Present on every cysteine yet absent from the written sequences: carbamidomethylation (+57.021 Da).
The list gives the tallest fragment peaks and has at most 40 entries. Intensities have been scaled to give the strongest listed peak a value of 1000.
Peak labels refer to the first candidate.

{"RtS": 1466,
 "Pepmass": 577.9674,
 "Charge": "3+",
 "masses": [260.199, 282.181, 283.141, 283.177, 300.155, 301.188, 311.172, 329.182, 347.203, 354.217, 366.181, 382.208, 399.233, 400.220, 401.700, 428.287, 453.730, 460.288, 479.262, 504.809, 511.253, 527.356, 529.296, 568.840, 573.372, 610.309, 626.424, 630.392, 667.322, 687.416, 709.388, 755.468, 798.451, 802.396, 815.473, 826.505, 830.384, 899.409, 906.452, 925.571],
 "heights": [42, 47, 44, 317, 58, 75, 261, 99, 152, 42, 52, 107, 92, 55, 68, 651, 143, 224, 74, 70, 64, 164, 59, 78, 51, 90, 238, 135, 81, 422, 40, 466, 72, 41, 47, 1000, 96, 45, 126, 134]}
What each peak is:
mz,ion
347.203,y3
460.288,y4
573.372,y5
630.392,y6
687.416,y7
815.473,y8
366.181,b3
479.262,b4
610.309,b5
667.322,b6
830.384,b7
798.451,y8-17
399.233,y8-18^2+
899.409,b8-18
802.396,a7
Proposed sequence: EVHLMGYSQGGLITAR
Confidence: confident
Modified residues: none; Precursor error: +1.7 ppm; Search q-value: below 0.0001; Measured neutral mass: 1730.880 Da; Residues the ladder does not order: E1-H3, T14-R16

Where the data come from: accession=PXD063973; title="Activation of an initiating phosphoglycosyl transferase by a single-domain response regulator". Biological source: Myxococcus xanthus DK 1622. Sample details: strain: DK1622 background; material: cells. Digested with trypsin. Acquisition: HCD on Orbitrap Exploris 480.